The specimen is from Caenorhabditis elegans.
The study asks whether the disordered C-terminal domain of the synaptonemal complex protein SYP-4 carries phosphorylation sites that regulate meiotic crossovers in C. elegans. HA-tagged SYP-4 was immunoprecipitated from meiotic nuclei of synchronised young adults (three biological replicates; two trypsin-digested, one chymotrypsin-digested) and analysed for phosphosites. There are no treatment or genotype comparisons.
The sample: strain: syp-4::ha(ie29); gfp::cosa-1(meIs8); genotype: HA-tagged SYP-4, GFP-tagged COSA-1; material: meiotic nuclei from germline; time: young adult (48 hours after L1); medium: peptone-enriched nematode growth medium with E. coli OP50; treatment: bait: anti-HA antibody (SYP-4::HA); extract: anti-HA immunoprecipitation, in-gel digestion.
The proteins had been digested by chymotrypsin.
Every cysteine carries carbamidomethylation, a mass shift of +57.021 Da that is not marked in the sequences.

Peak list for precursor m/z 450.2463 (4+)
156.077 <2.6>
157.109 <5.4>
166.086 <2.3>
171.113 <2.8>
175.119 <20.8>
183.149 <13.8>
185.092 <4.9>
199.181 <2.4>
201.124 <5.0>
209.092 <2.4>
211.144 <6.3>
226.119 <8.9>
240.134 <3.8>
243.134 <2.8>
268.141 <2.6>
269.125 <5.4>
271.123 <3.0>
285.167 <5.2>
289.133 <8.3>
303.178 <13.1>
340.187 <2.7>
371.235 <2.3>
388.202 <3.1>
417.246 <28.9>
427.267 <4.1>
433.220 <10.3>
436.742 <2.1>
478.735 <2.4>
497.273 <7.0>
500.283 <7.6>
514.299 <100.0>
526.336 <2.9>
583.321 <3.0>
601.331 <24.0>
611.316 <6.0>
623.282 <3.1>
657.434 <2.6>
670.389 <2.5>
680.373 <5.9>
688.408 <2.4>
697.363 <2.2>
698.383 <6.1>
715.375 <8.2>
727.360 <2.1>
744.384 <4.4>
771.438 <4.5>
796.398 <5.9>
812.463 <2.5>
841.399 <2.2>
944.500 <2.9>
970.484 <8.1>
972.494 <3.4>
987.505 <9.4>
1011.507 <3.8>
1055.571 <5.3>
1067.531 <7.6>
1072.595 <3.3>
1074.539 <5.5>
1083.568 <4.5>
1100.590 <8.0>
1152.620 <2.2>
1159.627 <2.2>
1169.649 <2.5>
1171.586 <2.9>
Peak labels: 175.119 -> y1, 417.246 -> y3, 514.299 -> y4, 601.331 -> y5, 698.383 -> y6, 289.133 -> b2, 744.384 -> b6, 436.742 -> b7 2+, 987.505 -> b8, 1100.590 -> b9, 157.109 -> y1-H2O, 497.273 -> y4-NH3, 583.321 -> y5-H2O, 680.373 -> y6-H2O, 271.123 -> b2-H2O, 727.360 -> b6-NH3, 970.484 -> b8-NH3, 1083.568 -> b9-NH3, 1072.595 -> a9, 183.149 -> internal LP-CO, 185.092 -> internal PS, 211.144 -> internal LP, 243.134 -> internal IE, 340.187 -> internal PIE, 388.202 -> internal CKV
Assignment: KCKVNNKDLPSPIER
Certainty: confident
Modified residues: only the fixed ones | Error: -0.3 ppm | Share of listed intensity explained: 63% | Precursor neutral mass: 1796.956 Da | Termini: one end was not made by the enzyme